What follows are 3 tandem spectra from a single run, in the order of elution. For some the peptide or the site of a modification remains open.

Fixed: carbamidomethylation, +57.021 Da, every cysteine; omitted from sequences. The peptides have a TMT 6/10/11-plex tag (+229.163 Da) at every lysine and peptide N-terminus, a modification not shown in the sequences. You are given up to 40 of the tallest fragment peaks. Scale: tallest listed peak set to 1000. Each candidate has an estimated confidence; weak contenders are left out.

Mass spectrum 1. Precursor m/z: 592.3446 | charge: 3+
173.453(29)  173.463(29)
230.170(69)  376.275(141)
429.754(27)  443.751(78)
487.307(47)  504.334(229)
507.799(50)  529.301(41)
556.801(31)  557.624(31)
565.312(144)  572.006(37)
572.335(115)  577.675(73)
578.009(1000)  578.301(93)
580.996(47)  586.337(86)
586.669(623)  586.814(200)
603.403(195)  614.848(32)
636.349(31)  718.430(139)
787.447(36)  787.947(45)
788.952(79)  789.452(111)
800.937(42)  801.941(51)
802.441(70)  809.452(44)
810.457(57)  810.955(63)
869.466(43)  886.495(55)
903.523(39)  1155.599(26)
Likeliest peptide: none found

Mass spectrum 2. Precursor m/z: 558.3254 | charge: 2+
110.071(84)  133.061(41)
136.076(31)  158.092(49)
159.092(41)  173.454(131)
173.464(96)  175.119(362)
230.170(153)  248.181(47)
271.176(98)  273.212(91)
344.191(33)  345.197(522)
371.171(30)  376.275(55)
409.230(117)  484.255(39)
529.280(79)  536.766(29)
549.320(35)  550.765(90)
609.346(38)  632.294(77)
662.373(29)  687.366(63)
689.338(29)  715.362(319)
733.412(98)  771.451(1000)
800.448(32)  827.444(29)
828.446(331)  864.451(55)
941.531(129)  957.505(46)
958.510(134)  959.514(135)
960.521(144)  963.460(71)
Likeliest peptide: DSWPLLR - very low, 25%; else anything else - moderate, 75%
Peak annotations: y1-NH3 (158.09) | immonium W (159.09) | y1 (175.12) | cleaved tag (230.17) | y2-NH3 (271.18) | b1 (345.20) | int(SWP) (371.17) | int(SWPL) (484.26) | precursor-H2O²⁺ (549.32) | a4 (687.37) | b4 (715.36) | y6 (771.45) | a5 (800.45) | b5 (828.45) | b6 (941.53)

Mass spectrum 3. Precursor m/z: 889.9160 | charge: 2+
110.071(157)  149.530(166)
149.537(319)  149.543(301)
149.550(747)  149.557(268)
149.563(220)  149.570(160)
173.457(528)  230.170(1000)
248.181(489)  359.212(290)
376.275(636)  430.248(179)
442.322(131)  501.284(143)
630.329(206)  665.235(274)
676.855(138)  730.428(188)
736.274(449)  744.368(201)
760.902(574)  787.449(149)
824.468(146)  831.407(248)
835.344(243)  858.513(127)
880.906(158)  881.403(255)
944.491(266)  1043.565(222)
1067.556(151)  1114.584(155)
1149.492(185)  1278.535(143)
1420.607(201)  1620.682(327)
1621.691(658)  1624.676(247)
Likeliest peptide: unknown

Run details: Sample: Homo sapiens. Conditions of this sample: material: sperm from semen; clinical group: normal. The proteins were cleaved with trypsin. Fragmentation by HCD; spectra measured on Orbitrap Fusion.